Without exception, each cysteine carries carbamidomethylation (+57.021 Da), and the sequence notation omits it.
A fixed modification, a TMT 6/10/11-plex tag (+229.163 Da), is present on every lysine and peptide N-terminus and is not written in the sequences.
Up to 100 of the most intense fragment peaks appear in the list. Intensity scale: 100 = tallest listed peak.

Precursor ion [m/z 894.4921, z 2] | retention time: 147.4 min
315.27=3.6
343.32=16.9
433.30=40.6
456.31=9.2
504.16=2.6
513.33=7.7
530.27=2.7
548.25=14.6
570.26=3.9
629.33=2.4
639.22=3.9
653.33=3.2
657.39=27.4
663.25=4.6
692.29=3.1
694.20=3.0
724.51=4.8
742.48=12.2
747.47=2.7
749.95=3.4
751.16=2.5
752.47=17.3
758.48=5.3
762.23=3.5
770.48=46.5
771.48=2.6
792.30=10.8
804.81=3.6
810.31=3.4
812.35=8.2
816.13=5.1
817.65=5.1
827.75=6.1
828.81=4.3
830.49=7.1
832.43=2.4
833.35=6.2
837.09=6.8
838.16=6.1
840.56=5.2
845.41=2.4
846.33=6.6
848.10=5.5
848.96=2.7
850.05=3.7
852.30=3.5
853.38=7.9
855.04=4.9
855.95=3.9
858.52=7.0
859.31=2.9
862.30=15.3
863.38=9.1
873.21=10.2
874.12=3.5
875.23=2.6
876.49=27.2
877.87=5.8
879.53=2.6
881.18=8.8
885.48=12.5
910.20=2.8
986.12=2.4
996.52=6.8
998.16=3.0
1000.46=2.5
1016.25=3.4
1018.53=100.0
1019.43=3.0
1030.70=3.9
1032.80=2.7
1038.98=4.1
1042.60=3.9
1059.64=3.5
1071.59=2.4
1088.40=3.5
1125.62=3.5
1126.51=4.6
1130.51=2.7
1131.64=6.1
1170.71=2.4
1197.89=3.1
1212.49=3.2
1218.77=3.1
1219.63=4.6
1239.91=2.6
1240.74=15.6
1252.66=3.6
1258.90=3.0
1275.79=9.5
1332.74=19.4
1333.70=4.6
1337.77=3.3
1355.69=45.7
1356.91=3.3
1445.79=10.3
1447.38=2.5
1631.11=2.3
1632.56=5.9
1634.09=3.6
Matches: {"LIGGSIPEEDDGK": "almost certain"}
Modified residues: only the fixed ones
Elemental formula: C72[13C]8H132N16[15N]2O27
Theoretical neutral mass: 1786.9718 Da
Organism: Rattus norvegicus
Measured neutral mass: 1786.970 Da
Termini: one end was not made by the enzyme
Order taken from the database: G4-S5, P7-E8, G12-K13
Fragment ions: a1 315.27; b1 343.32; y2 433.30; b2 456.31; b3 513.33; y3-H2O 530.27; y3 548.25; b5 657.39; a6 742.48; b6-H2O 752.47; b6 770.48; b6+i 771.48; y5 792.30; precursor-H2O^2 885.48; b8 996.52; y7-H2O 1000.46; y7 1018.53; y7+i 1019.43; b9 1125.62; y8 1131.64; b10 1240.74; y10 1275.79; y11 1332.74; y11+i 1333.70; b11-H2O 1337.77; b11 1355.69; y12 1445.79

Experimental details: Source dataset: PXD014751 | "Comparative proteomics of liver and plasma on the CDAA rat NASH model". The sample material stems from Rattus norvegicus. Recorded for this sample: strain: Han Wistar (RjHan:WI); time: 12 weeks on diet; diet: CDAA and CSAA animals mixed in one TMT plex. Protease: trypsin. Recorded with CID fragmentation (instrument: Orbitrap Fusion Lumos). Fragments were measured at unit resolution, so match them within 0.5 m/z.